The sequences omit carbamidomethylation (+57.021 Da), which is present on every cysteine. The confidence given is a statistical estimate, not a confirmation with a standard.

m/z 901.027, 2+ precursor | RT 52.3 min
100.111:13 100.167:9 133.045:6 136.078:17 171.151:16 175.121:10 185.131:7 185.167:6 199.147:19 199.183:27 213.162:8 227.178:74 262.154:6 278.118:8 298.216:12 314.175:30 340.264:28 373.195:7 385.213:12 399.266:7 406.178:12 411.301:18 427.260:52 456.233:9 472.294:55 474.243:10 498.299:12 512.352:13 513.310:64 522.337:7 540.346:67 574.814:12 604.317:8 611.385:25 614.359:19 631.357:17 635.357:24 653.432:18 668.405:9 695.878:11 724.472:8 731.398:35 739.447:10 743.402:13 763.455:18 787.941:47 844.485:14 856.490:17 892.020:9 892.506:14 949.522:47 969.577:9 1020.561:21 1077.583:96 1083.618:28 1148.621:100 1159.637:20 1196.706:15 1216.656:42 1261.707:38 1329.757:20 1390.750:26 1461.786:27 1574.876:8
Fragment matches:
immonium Y 136.078
y1 175.121
internal IA 185.131
a2 199.183
b2 227.178
y2 262.154
internal LIA 298.216
internal IAE 314.175
b3 340.264
internal AEIA 385.213
b4 411.301
internal LIAE 427.260
y4 472.294
a5 512.352
b5-H2O 522.337
b5 540.346
y11++ 574.814
y12++ 631.357
y5 635.357
b6 653.432
y13++ 695.878
b7 724.472
y14++ 731.398
y6 763.455
y15++ 787.941
y16++ 844.485
precursor-H2O++ 892.020
y7 892.506
y8 949.522
y9 1020.561
y10 1077.583
y11 1148.621
y12 1261.707
b13 1329.757
y13 1390.750
y14 1461.786
y15 1574.876
Likeliest peptide: ILIAEIAGAGEKYPLSR
Reliability: very strong, 99%
Chemical formula: C82H137N21O24; Monoisotopic mass: 1800.0145 Da; Matched intensity: 71%; Species: Carnobacterium maltaromaticum; Measured neutral mass: 1800.039 Da; Stretches of unproven order: P14-L15
Likely interfering peptide: VVYNQINLLETPPTAK (2+), giving b2 199.147, y5 513.310, b5 604.317, y6 614.359, y7 743.402, y8 856.490, y9 969.577, y10 1083.618, y11 1196.706

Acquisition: Sample details: material: bacterial cells; medium: meat simulation medium; time: exponential growth phase. Protein digestion was performed with trypsin. Fragmentation was carried out by HCD, with Q Exactive HF-X as the instrument.